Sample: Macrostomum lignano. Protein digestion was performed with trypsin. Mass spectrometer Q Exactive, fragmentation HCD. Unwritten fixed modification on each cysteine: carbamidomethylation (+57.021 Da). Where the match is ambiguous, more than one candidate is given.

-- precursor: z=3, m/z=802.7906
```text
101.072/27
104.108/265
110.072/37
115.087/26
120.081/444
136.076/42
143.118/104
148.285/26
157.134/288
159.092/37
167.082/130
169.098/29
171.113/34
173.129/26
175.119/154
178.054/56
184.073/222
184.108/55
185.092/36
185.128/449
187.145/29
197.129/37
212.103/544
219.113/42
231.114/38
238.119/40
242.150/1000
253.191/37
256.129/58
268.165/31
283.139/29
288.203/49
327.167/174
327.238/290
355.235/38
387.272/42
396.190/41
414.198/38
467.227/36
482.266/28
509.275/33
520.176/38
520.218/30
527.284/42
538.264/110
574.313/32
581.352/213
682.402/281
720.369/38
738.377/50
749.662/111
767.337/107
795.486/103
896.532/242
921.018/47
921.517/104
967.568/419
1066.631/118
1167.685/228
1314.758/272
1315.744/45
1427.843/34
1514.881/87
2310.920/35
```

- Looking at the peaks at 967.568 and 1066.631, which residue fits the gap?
  gap=99.063; residue=valine (V); residue mass=99.068

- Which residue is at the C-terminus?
  Arginine, R.

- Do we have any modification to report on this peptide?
  No reportable modification.

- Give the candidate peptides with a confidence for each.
  ALGLPNPSAASLFTVATLTGHVIR
Estimated probability: 0.99

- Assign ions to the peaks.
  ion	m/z
imm(H)	110.07
imm(F)	120.08
internal LG-CO	143.12
a2	157.13
internal PS-H2O	167.08
internal LG	171.11
y1	175.12
internal PN-CO	184.11
internal PS	185.09
b2	185.13
internal PN	212.10
internal PSA-H2O	238.12
b3	242.15
internal PSA	256.13
internal GLP	268.17
y2	288.20
internal PSAA	327.17
a4	327.24
b4	355.24
y3	387.27
internal PNPS	396.19
internal PSAAS	414.20
internal PNPSA	467.23
internal PSAASL	527.28
internal PNPSAA	538.26
y5	581.35
y6	682.40
y7	795.49
y8	896.53
y18(2+)	921.02
y18(2+) M+1	921.52
y9	967.57
y10	1066.63
y11	1167.69
y12	1314.76
y13	1427.84
y14	1514.88